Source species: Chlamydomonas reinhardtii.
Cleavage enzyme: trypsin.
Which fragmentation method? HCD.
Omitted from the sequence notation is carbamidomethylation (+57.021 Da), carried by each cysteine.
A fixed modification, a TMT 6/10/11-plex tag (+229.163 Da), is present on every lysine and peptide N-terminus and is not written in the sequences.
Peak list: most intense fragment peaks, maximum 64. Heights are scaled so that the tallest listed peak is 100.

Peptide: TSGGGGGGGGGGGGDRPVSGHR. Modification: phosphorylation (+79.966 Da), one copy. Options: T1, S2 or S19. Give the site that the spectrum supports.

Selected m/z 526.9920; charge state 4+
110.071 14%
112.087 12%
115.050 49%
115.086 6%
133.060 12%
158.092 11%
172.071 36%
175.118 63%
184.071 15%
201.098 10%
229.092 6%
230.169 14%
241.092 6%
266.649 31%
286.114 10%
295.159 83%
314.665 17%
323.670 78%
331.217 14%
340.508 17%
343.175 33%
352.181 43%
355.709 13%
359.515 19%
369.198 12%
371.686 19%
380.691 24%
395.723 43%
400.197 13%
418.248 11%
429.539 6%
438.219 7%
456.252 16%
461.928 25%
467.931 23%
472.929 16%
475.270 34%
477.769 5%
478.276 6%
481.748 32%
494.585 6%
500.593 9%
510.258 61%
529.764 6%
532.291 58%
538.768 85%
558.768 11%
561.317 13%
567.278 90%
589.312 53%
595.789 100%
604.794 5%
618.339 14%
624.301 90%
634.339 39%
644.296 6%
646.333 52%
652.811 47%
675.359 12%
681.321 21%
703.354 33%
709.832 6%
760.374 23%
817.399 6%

Supporting ion data: b4 at 532.291, b5 at 589.312 and b6 at 646.333. Fit: S19, not S2. There is a fit between b4 at 532.291, b5 at 589.312 and b6 at 646.333 and S19, and none between b4 at 532.291, b5 at 589.312 and b6 at 646.333 and T1. Localized to S19: TSGGGGGGGGGGGGDRPVS[Phospho]GHR.

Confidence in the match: 99%
Peak assignments: 110.07 = Imm-H, 112.09 = Imm-R-NH3, 115.05 = int GG, 158.09 = y1-NH3, 172.07 = int GGG, 175.12 = y1, 229.09 = int GGGG, 230.17 = intact tag, 331.22 = b1, 369.20 = y3, 395.72 = y7-H3PO4++, 418.25 = b2, 438.22 = y4-H3PO4, 475.27 = b3, 481.75 = y9-H3PO4++, 510.26 = y10-H3PO4++, 532.29 = b4, 538.77 = y11-H3PO4++, 561.32 = a5, 567.28 = y12-H3PO4++, 589.31 = b5, 595.79 = y13-H3PO4++, 618.34 = a6, 624.30 = y14-H3PO4++, 634.34 = y6-H3PO4, 646.33 = b6, 652.81 = y15-H3PO4++, 675.36 = a7, 681.32 = y16-H3PO4++, 703.35 = b7, 709.83 = y17-H3PO4++, 760.37 = b8, 817.40 = b9